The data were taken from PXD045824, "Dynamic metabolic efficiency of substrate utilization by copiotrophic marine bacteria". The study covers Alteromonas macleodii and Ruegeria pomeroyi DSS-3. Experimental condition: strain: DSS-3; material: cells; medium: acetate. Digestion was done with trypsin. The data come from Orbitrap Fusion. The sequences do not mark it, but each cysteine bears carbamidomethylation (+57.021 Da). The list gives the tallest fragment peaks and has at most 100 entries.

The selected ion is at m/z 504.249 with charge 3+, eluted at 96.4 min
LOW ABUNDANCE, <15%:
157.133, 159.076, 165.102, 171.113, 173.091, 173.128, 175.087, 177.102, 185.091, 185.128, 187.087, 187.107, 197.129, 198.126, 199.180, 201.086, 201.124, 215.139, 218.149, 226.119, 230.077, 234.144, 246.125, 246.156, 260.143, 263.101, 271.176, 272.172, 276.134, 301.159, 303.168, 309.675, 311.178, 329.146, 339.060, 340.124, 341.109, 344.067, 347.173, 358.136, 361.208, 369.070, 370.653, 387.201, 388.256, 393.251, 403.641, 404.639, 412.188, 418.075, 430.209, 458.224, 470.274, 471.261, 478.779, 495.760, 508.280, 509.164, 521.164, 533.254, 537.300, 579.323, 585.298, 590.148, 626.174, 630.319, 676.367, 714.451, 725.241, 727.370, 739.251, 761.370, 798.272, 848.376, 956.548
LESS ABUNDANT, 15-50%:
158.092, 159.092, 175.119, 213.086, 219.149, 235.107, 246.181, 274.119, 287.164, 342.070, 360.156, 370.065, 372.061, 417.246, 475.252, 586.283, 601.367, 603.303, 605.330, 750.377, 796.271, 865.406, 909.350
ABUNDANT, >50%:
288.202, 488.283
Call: MKSWLDFQNDVK, almost certain
Elemental formula: C68H103N17O20S
Theoretical neutral mass: 1509.7286 Da
Share of listed intensity explained: 19%
Bond coverage: 9 of 11
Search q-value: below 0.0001
Protein's organism: Ruegeria pomeroyi
Observed mass: 1509.725 Da
Order not shown by the fragments: M1-K2, V11-K12
Matched peaks:
* 246.18 = y(2)
* 361.21 = y(3)
* 475.25 = y(4)
* 603.30 = y(5)
* 750.38 = y(6)
* 865.41 = y(7)
* 260.14 = b(2)
* 347.17 = b(3)
* 533.25 = b(4)
* 761.37 = b(6)
* 458.22 = y(4)-NH3
* 585.30 = y(5)-H2O
* 586.28 = y(5)-NH3
* 848.38 = y(7)-NH3
* 159.09 = imm. W